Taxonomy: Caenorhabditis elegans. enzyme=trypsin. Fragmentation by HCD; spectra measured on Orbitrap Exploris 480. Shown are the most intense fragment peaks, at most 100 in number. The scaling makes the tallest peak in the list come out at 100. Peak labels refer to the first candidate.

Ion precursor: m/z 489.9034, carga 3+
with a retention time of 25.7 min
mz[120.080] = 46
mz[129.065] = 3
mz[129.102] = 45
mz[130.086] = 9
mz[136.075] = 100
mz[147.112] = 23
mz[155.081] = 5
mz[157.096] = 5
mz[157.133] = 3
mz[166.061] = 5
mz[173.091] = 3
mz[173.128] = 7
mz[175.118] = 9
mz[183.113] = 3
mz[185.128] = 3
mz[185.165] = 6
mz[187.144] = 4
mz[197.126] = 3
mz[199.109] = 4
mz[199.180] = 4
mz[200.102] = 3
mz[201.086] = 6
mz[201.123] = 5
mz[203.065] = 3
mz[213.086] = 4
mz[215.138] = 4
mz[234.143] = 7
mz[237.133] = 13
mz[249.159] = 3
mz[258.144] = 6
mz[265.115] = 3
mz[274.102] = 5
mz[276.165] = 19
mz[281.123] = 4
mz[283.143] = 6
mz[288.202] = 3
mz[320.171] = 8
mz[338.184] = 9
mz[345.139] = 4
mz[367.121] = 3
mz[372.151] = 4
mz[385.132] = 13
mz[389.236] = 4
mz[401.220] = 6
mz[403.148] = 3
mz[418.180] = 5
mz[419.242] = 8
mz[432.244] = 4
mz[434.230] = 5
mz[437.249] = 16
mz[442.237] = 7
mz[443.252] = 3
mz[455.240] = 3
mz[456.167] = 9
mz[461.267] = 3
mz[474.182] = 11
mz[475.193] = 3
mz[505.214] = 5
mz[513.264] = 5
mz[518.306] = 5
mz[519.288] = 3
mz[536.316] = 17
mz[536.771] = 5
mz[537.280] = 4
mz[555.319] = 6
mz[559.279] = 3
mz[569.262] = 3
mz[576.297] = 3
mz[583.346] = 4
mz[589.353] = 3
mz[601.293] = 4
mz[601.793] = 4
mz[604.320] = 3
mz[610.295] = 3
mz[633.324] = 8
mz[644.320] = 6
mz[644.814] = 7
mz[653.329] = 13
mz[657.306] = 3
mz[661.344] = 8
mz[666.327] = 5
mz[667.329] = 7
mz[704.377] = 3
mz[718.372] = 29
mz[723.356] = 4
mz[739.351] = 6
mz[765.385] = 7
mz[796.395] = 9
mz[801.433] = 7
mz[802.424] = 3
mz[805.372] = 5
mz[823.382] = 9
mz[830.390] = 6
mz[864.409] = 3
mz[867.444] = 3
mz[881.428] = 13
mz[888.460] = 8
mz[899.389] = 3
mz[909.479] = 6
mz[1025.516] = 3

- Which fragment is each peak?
  129.102	y1-H2O
130.086	y1-NH3
136.075	imm(Y)
147.112	y1
173.091	a2
201.086	b2
234.143	y2
274.102	int ASD
345.139	int ASDA
372.151	int GGEQ
385.132	b4-H2O
403.148	b4
456.167	b5-H2O
474.182	b5
569.262	b6-H2O
604.320	y5
644.320	y6-NH3
661.344	y6
718.372	y7
864.409	y8-NH3
881.428	y8

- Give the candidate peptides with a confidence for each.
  {"EASDAIYGGEQISK": 0.99}

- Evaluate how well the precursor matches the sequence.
  Theoretical m/z = 489.9036, thus error = -0.4 ppm.

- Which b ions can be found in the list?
  b2, b4 and b5.